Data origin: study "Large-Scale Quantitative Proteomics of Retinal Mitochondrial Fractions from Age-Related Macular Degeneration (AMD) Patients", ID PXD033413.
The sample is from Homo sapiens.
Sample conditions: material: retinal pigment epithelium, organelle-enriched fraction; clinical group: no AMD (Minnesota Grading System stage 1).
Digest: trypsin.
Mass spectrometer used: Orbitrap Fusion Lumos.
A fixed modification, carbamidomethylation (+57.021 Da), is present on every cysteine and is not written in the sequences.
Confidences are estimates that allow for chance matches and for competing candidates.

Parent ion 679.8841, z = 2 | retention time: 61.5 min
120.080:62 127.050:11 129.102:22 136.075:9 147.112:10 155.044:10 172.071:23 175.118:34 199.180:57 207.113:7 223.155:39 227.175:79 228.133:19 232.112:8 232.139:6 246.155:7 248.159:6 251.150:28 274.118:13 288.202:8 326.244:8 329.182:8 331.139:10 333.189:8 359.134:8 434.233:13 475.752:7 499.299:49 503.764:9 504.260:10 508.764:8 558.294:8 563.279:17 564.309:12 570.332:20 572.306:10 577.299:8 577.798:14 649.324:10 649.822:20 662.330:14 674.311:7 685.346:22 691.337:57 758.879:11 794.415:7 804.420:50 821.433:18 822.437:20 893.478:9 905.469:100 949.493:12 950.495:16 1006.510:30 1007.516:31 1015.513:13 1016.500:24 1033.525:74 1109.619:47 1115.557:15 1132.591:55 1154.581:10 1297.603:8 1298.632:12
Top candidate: LLVQTIQETTGR
Match confidence: 99%
PTMs: none
Theoretical neutral mass: 1357.7565 Da
Matched intensity: 51%
Bond coverage: 10 of 11
Measured neutral mass: 1357.754 Da
Peak annotations: 175.118 -> y1+; 199.180 -> a2+; 227.175 -> b2+; 228.133 -> int. VQ; 232.139 -> y2+; 326.244 -> b3+; 329.182 -> int. VQT; 333.189 -> y3+; 434.233 -> y4+; 558.294 -> y10-NH3++; 563.279 -> y5+; 674.311 -> y6-NH3+; 691.337 -> y6+; 804.420 -> y7+; 905.469 -> y8+; 1015.513 -> y9-H2O+; 1016.500 -> y9-NH3+; 1033.525 -> y9+; 1109.619 -> b10-H2O+; 1115.557 -> y10-NH3+; 1132.591 -> y10+
Likely also present: GNFGGSFAGSFGGAGGHAPGVAR/3 at m/z 678.99, with 172.071 -> b2+; 246.155 -> y2+; 499.299 -> y5+; 570.332 -> y6+; 821.433 -> y9+; 949.493 -> y11+; 1006.510 -> y12+